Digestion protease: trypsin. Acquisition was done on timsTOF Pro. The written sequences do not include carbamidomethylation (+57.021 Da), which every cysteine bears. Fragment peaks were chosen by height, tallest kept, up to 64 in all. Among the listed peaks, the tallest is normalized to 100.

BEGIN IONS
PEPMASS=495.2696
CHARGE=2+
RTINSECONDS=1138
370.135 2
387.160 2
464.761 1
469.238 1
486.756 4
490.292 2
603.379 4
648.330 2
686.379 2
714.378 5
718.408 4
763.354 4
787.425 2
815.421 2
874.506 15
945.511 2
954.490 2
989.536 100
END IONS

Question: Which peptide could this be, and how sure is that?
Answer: DRDITLTR
Match probability: 99%
Also possible: none found

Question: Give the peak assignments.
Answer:
989.536  precursor
874.506  y7
714.378  b6
486.756  precursor-NH3 2+
603.379  y5
718.408  y6
490.292  y4
387.160  b3
815.421  b7
370.135  b3-NH3
787.425  a7
686.379  a6

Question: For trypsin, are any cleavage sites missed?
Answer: Total missed: 1 (after R2).

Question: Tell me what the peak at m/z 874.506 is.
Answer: The m/z 874.506 peak is y7, meaning the last 7 residues (RDITLTR), charge 1+.